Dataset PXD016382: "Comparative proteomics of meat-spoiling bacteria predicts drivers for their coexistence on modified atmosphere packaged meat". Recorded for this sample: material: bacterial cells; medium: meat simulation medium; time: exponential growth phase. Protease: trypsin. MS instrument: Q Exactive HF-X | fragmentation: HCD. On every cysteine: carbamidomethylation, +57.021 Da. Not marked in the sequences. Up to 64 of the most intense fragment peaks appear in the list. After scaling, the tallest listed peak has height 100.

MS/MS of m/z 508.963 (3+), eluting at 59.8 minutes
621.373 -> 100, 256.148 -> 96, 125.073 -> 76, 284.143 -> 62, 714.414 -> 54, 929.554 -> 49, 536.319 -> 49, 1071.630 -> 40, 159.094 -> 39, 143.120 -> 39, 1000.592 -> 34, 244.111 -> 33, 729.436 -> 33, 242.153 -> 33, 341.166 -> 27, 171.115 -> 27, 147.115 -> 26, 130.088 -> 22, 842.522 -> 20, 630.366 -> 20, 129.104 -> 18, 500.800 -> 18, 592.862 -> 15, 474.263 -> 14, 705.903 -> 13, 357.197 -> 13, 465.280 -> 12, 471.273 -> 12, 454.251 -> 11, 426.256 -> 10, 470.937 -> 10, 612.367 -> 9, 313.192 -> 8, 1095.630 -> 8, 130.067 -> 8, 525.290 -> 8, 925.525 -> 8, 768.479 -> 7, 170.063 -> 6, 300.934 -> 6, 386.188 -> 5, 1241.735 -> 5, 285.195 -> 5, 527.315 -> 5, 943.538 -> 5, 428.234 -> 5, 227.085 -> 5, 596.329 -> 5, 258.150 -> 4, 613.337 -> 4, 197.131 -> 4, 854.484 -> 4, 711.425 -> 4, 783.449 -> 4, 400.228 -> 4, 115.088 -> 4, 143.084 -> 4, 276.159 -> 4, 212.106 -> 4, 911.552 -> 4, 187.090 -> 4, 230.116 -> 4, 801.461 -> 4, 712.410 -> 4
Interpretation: PWGIAASLVRPTEK [99%]
PTMs: none
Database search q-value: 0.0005
Measured neutral mass: 1523.867 Da
Cleavage: one end was not made by the enzyme
Order taken from the database: P11-T12
Matched peaks:
147.115  y1
276.159  y2
474.263  y4
630.366  y5
729.436  y6
842.522  y7
929.554  y8
465.280  y8++
1000.592  y9
500.800  y9++
1071.630  y10
536.319  y10++
592.862  y11++
1241.735  y12
621.373  y12++
714.414  y13++
284.143  b2
341.166  b3
454.251  b4
525.290  b5
596.329  b6
129.104  y1-H2O
130.088  y1-NH3
258.150  y2-H2O
613.337  y5-NH3
711.425  y6-H2O
712.410  y6-NH3
911.552  y8-H2O
527.315  y10-H2O++
612.367  y12-H2O++
705.903  y13-NH3++
256.148  a2
426.256  a4
115.088  internal-AA-CO
143.084  internal-AA
143.120  internal-GI-CO
171.115  internal-GI
212.106  internal-AAS-H2O
230.116  internal-AAS
242.153  internal-GIA
244.111  internal-WG
313.192  internal-GIAA
357.197  internal-WGI
428.234  internal-WGIA
159.094  imm W